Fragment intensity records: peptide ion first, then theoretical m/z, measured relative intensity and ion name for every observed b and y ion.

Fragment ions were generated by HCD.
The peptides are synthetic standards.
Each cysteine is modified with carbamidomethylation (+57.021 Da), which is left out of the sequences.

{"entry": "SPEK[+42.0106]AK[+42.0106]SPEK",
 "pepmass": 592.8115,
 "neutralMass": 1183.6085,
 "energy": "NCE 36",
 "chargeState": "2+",
 "mz": [147.113,185.092,276.155,314.135,363.195,373.208,406.711,436.248,460.240,484.240,500.769,549.295,555.277,630.346,701.383,725.383,812.415,871.488,1000.531,1097.584],
 "int": [26,51,12,27,4,100,2,8,75,22,2,85,15,43,91,13,4,54,41,2],
 "ann": ["y1","b2","y2","b3","b6++","y3","b7++","y7++","y4","b4","y8++","y9++","b5","y5","y6","b6","b7","y7","y8","y9"]}

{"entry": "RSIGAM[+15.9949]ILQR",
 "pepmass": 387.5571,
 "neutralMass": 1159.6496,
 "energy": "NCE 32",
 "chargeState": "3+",
 "mz": [175.119,207.627,243.145,244.140,303.178,316.663,357.224,414.246,416.262,485.283,529.346,632.318,676.381,745.403],
 "int": [32,1,2,3,31,2,5,42,64,100,42,20,4,2],
 "ann": ["y1","b4++","b5++","b2","y2","b6++","b3","b4","y3","b5","y4","b6","y5","b7"]}

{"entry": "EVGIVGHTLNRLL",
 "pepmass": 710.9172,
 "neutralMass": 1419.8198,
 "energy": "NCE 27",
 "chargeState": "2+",
 "mz": [132.102,229.118,245.186,286.140,399.224,401.287,433.764,462.275,498.292,511.809,515.330,555.314,568.351,588.828,596.862,628.414,645.370,646.396,692.373,729.462,793.420,866.521,906.504,923.542,1022.611,1135.695,1192.716],
 "int": [9,12,2,41,33,7,8,14,13,29,15,3,12,19,64,16,38,17,16,32,5,28,6,100,72,3,17],
 "ann": ["y1","b2","y2","b3","b4","y3","y7++","y8++","b5","y9++","y4","b6","y10++","b11++","y11++","y5","b12++","y12++","b7","y6","b8","y7","b9","y8","y9","y10","y11"]}

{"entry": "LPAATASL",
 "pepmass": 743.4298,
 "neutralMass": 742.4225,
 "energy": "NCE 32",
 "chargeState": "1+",
 "mz": [211.144,219.134,282.181,290.171,353.218,391.219,454.266,462.256,525.303,612.335,630.346],
 "int": [75,34,98,10,100,11,74,20,77,56,80],
 "ann": ["b2","y2","b3","y3","b4","y4","b5","y5","b6","b7","y7"]}

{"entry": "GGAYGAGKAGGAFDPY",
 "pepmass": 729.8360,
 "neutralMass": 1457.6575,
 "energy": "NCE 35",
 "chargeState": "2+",
 "mz": [182.081,186.087,279.134,349.151,394.161,406.172,477.209,534.231,662.326,733.363,790.384,847.406,918.443,982.463,1053.500,1065.511,1110.521,1180.538],
 "int": [4,6,100,2,7,2,3,1,3,9,2,2,3,3,1,2,3,12],
 "ann": ["y1","b3","y2","b4","y3","b5","b6","b7","b8","b9","b10","b11","b12","y10","y11","b13","y12","b14"]}

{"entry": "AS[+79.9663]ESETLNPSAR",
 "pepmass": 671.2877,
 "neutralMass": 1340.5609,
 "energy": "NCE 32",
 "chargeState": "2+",
 "mz": [175.119,239.043,246.156,329.188,333.188,430.241,544.284,657.368,758.416,887.458,974.490,1103.533],
 "int": [9,2,3,2,5,100,70,50,83,34,56,5],
 "ann": ["y1","b2","y2","y6++","y3","y4","y5","y6","y7","y8","y9","y10"]}

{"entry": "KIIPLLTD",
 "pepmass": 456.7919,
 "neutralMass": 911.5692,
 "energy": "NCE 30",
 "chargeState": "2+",
 "mz": [134.045,235.092,242.186,348.177,355.270,390.273,452.323,461.261,558.313,565.407,671.397,678.491,779.539],
 "int": [25,100,6,9,51,8,8,2,47,66,2,79,8],
 "ann": ["y1","y2","b2","y3","b3","b7++","b4","y4","y5","b5","y6","b6","b7"]}

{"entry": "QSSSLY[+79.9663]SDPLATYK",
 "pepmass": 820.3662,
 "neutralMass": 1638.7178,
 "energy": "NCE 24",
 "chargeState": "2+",
 "mz": [147.113,216.098,303.130,310.176,390.162,411.224,482.261,503.246,625.789,669.305,692.398,712.821,746.276,756.337,807.425,894.457,948.335,1137.486,1250.570,1337.602,1424.635,1511.667],
 "int": [9,27,7,27,5,37,25,2,40,38,84,21,4,7,20,68,11,100,25,21,19,2],
 "ann": ["y1","b2","b3","y2","b4","y3","y4","b5","y10++","y11++","y6","y12++","b6","y13++","y7","y8","b8","y9","y10","y11","y12","y13"]}

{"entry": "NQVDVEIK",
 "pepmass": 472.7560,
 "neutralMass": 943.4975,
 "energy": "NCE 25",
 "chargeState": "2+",
 "mz": [147.113,243.109,260.197,342.177,389.239,415.735,488.308,603.335,685.315,702.403],
 "int": [12,52,25,10,10,5,12,73,2,100],
 "ann": ["y1","b2","y2","b3","y3","y7++","y4","y5","b6","y6"]}

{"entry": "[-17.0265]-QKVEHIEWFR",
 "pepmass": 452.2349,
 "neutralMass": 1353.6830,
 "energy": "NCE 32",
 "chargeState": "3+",
 "mz": [175.119,240.134,303.156,322.187,339.203,359.698,375.700,424.219,444.230,468.245,508.267,508.751,558.285,605.304,637.309,718.388,750.393,847.431,887.452,1016.495],
 "int": [21,24,21,18,9,3,3,4,45,7,60,12,25,65,100,4,43,2,8,3],
 "ann": ["y1","b2","b5++","y2","b3","b6++","y5++","b7++","y6++","b4","y3","y7++","y8++","b5","y4","b6","y5","b7","y6","y7"]}

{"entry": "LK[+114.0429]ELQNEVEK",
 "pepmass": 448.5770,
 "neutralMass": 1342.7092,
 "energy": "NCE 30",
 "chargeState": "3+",
 "mz": [147.113,243.140,276.155,299.682,309.658,356.229,363.711,375.224,485.272,504.266,598.356,618.309,726.414,746.368,859.452],
 "int": [70,15,56,11,5,35,4,72,78,37,56,100,16,7,4],
 "ann": ["y1","b3++","y2","b4++","y5++","b2","b5++","y3","b3","y4","b4","y5","b5","y6","y7"]}

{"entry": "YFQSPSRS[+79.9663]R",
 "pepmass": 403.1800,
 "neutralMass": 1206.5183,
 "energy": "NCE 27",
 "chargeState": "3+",
 "mz": [175.119,311.139,341.655,385.171,449.201,522.735,682.303,769.335],
 "int": [69,91,63,51,26,100,60,48],
 "ann": ["y1","b2","y5++","y6++","y7++","y8++","y5","y6"]}

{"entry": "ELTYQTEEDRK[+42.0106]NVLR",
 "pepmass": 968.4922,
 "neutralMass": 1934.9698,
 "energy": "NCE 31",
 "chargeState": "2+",
 "mz": [175.119,243.134,344.182,387.271,471.778,501.314,536.299,635.304,651.344,671.420,796.905,827.521,847.429,903.971,1761.865],
 "int": [100,14,39,9,24,9,37,12,12,30,10,73,23,63,32],
 "ann": ["y1","b2","b3","y3","y7++","y4","y8++","b5","y10++","y5","y12++","y6","y13++","y14++","b14"]}

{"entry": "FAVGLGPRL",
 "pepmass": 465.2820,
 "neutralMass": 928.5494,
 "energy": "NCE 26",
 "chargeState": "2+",
 "mz": [132.102,219.113,278.184,318.181,356.229,375.203,385.256,442.277,488.287,555.361,612.383,711.451,782.488],
 "int": [1,84,3,11,14,7,9,53,3,18,100,69,15],
 "ann": ["y1","b2","y5++","b3","y7++","b4","y3","y4","b5","y5","y6","y7","y8"]}